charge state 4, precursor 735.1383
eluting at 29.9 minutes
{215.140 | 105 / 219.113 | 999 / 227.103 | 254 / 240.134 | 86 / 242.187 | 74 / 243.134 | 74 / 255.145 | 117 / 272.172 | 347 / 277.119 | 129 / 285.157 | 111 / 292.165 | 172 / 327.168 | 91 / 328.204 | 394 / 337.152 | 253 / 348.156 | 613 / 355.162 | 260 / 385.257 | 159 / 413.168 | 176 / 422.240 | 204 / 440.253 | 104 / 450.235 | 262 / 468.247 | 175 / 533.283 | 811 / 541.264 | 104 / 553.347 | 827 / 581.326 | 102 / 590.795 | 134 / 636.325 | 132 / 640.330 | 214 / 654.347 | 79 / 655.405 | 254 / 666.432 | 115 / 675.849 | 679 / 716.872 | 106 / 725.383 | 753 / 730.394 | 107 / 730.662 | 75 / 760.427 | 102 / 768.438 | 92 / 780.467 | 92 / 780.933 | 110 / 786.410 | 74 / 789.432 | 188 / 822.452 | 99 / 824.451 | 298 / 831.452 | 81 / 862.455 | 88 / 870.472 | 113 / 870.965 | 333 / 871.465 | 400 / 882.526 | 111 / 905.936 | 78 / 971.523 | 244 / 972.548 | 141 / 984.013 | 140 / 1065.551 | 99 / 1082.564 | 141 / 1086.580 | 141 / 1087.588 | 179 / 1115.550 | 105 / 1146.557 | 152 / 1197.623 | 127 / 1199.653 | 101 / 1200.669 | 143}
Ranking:
1) [Gln->pyro-Glu]-QVGSILKDFPEYKVAVDGHTDNRPIR (prob. 99%)
Elemental formula: C131H205N37O40
Matched intensity: 55%
Cleavages seen: 14 of 25
Taxon: Nitrospira moscoviensis
Labelled peaks: 227.103 internal-PE, 240.134 a3, 242.187 internal-LK, 292.165 internal-YK, 327.168 a4, 328.204 y5++, 337.152 b4-H2O, 355.162 b4, 385.257 y3, 440.253 a5, 450.235 b5-H2O, 468.247 b5, 533.283 y9++, 581.326 b6, 590.795 y10++, 640.330 y11++, 655.405 y5, 675.849 y12++, 716.872 y13-NH3++, 725.383 y13++, 786.410 y20+++, 789.432 y14++, 824.451 b8, 862.455 y15-NH3++, 870.472 b16-H2O++, 870.965 y15++, 871.465 y15++ isotope, 971.523 b9, 984.013 y17++, 1065.551 y9, 1197.623 b11

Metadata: The sample was sourced from Nitrospira moscoviensis. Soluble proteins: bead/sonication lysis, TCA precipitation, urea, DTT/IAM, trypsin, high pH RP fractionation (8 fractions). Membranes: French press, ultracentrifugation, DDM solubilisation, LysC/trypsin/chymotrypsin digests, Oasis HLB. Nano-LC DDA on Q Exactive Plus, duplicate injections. Experimental condition: strain: M-1; genome: NZ_CP011801.1; material: cells; medium: NOB mineral salts medium with nitrite; setting: membrane bioreactor, steady state; extract: membrane protein fraction (DDM solubilised). Protease used: trypsin.